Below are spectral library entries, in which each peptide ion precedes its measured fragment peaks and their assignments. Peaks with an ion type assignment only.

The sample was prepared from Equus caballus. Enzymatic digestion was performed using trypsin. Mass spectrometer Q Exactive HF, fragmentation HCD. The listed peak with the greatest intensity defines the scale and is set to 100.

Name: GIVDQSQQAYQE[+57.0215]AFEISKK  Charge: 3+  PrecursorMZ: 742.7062
101.071/14 [imm Q]
120.081/43 [imm F]
129.102/47 [y1-H2O]
130.086/10 [y1-NH3]
136.076/33 [imm Y]
143.118/100 [a2]
147.113/20 [y1]
171.113/37 [b2]
362.241/12 [y3]
456.245/31 [internal IVDQ]
822.477/12 [y7]
857.421/11 [y14++]
978.968/9 [y16++]
1008.524/16 [y8]
1028.506/10 [y17++]
1119.561/10 [y9-NH3]
1136.598/14 [y9]
1299.662/17 [y10]
1370.694/15 [y11]
Chance of being right: 0.85